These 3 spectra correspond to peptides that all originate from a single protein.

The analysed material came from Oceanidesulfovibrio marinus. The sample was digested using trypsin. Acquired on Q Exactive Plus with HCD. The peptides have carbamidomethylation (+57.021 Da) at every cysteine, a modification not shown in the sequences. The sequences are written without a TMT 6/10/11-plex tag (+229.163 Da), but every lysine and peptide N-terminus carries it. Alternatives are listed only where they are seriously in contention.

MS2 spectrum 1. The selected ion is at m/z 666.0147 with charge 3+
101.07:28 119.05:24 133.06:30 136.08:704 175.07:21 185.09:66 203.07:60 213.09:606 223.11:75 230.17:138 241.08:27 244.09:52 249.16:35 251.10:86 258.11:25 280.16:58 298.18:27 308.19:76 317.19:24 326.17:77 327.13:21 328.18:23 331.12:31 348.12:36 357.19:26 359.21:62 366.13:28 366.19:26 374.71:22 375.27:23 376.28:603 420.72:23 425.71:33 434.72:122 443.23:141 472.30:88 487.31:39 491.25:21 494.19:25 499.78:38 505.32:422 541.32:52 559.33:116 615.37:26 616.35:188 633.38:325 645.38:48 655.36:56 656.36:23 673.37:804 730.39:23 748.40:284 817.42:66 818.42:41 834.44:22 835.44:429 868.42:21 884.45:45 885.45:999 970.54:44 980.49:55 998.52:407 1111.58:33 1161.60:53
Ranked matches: {"ELSNPDIYSDQEK": 0.99}
Marked peaks:
885.45 b6
673.37 b4
136.08 imm Y
213.09 internal PD
376.28 y1
835.44 y5
505.32 y2
998.52 p++
633.38 y3
748.40 y4
616.35 y3-NH3
230.17 tag ion
559.33 b3
472.30 b2
251.10 internal YS
326.17 internal PDI
308.19 y3-H2O++
223.11 internal YS-CO
817.42 y5-H2O
185.09 internal PD-CO
359.21 b1
203.07 internal SD
655.36 b4-H2O
980.49 y6-H2O
1161.60 b8
541.32 b3-H2O
244.09 internal DQ
645.38 a4
818.42 y5-NH3
487.31 y2-H2O
348.12 internal YSD-H2O
1111.58 y7
331.12 internal SDQ
101.07 imm Q
366.13 internal YSD
366.19 y4-NH3++
615.37 y3-H2O
494.19 internal YSDQ
258.11 internal QE
317.19 y3++
730.39 y4-H2O
374.71 y4++
327.13 internal NPD
868.42 b6-NH3
175.07 internal SD-CO

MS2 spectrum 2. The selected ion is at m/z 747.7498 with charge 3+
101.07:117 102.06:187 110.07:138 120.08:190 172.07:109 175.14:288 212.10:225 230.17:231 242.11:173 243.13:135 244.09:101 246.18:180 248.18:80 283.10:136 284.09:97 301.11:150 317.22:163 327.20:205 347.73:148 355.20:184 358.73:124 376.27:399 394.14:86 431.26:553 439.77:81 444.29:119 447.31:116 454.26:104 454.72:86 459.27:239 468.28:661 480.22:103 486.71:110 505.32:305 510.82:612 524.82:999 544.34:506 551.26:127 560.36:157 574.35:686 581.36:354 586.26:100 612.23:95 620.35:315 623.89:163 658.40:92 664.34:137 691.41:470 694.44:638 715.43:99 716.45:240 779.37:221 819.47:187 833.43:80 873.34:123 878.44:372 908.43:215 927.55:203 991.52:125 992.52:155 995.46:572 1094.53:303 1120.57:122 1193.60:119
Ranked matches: {"ITHLPSGIVVSCQDEK": 0.99}
Marked peaks:
524.82 b8++
574.35 b9++
468.28 b7++
694.44 b4
995.46 y6
376.27 y1
581.36 b3
620.35 y3
505.32 y2
1094.53 y7
459.27 b7-H2O++
230.17 tag ion
908.43 y5
102.06 imm E
355.20 internal LPSG
242.11 internal PSG
623.89 b10++
347.73 b4++
110.07 imm H
1193.60 y8
101.07 imm Q
454.26 internal PSGIV
244.09 internal QD
658.40 b11-H2O++
454.72 y5++
439.77 b6++

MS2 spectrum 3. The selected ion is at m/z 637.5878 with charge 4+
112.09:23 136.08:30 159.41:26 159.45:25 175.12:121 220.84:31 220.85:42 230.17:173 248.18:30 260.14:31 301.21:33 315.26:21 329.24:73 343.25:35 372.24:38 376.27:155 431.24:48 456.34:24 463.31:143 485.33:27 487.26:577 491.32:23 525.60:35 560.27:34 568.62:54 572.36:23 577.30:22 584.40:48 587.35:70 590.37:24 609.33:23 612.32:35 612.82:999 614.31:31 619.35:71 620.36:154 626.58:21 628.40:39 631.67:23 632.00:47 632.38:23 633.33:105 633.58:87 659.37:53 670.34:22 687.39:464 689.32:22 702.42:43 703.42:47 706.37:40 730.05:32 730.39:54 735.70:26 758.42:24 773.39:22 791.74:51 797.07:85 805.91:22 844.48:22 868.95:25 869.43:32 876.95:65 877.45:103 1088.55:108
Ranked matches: {"ILQMEEDKRQEEEAANR": 0.99}
Marked peaks:
487.26 y10+++
230.17 tag ion
175.12 y1
1088.55 b7
633.33 p-NH3++++
633.58 p-NH3++++ isotope
730.39 y10++
568.62 y12+++
791.74 b16+++
584.40 b3
431.24 y4
706.37 b13+++
525.60 y11+++
343.25 b1
560.27 y5
730.05 b14+++
735.70 y16+++
456.34 b2
112.09 imm R-NH3
844.48 b5
689.32 y6
315.26 a1

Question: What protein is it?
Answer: Peptide chain release factor 1 (prfA, A0ABX6NIM8).

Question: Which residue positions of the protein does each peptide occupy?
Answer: ELSNPDIYSDQEK (18-30), ITHLPSGIVVSCQDEK (243-258), ILQMEEDKRQEEEAANR (275-291).

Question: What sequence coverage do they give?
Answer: The peptides cover 46 of the 357 residues, i.e. 13%.